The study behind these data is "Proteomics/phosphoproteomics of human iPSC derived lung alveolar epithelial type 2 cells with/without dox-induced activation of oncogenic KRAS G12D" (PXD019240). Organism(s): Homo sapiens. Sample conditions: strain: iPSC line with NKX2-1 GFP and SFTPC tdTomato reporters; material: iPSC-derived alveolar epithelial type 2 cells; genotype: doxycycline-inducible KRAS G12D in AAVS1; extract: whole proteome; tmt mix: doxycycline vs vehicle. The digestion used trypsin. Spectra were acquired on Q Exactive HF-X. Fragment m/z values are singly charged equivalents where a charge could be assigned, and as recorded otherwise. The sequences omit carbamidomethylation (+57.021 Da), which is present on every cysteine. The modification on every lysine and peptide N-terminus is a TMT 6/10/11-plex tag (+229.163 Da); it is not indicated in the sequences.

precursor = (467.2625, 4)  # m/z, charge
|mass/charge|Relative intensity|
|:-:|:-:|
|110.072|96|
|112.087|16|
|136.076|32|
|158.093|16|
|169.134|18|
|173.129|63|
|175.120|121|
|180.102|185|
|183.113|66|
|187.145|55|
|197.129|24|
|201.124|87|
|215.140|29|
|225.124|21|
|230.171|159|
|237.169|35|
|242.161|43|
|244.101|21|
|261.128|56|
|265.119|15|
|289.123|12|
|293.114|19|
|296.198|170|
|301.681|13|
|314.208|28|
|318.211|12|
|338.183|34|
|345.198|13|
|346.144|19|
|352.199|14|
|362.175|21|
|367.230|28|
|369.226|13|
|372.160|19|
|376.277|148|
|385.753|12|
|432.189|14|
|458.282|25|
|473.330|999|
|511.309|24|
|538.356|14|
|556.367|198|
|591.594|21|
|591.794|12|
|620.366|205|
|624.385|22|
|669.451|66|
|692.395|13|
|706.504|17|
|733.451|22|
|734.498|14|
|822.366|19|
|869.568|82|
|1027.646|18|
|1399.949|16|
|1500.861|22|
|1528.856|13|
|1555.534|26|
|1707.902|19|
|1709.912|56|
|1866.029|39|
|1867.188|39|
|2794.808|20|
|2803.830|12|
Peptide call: KFPGRPEEEYR [90%]
PTMs: only the fixed ones
Calculated mass: 1865.0201 Da
Mass error: +0.4 ppm
Share of listed intensity explained: 14%
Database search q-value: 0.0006
From protein: ATP-binding cassette sub-family F member 3 (ABCF3, Q9NUQ8)
Order taken from the database: K1-F2, P3-R5, P6-E9
Peak labels:
230.17 → tag ion
175.12 → y1
1866.03 → precursor
338.18 → y2
136.08 → Imm-Y
1500.86 → a9
822.37 → y6
1027.65 → b5-NH3
706.50 → a2
112.09 → Imm-R-NH3
158.09 → y1-NH3
734.50 → b2
1528.86 → b9